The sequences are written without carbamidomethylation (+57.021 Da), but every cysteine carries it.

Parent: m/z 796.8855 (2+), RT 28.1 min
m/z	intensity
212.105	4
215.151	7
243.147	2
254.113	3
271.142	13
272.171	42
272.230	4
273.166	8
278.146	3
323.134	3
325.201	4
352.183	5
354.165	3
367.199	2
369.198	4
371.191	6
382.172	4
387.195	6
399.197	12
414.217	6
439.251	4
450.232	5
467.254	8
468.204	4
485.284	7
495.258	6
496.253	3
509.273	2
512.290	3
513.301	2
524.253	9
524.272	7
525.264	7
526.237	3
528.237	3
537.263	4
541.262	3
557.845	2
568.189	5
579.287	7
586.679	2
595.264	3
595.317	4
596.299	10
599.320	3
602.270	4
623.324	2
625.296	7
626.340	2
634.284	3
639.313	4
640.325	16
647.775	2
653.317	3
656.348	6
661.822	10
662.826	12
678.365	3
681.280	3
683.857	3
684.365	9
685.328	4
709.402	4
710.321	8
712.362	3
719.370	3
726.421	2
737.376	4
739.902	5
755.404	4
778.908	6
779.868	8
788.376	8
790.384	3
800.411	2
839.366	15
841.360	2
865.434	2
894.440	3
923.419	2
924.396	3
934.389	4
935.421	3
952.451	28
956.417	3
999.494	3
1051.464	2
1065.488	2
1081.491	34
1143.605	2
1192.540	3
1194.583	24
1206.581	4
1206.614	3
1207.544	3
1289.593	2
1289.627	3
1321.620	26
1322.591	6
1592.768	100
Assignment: NGVQLEIEDAHDPR
Confidence in the match: 0.99
PTMs: none
Explained intensity: 54%
Backbone bonds with an ion: 9 of 13
Protein: Single-stranded-DNA-specific exonuclease RecJ (recJ, A0A0H3C6L4)
Precursor neutral mass: 1591.756 Da
Order taken from the database: N1-V3, D9-A10, P13-R14
Peak annotations:
a3	243.147
b3-17	254.113
b3	271.142
y2	272.171
internal QLE	371.191
b4-17	382.172
y3	387.195
b4	399.197
b5-17	495.258
b5	512.290
y4	524.253
b6-18	623.324
y11-17^2	653.317
y11^2	661.822
y6	710.321
b7-17	737.376
prec-17^2	788.376
y7	839.366
b8-18	865.434
y8-17	935.421
y8	952.451
y9	1081.491
y10	1194.583
b11	1206.581
b12	1321.620
prec	1592.768

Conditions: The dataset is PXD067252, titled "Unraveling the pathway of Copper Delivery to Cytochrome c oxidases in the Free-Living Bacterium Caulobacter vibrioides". The sample was taken from Caulobacter vibrioides NA1000. Experimental condition: strain: NA1000; material: whole cells. Digested with trypsin. The spectra were recorded on timsTOF Pro.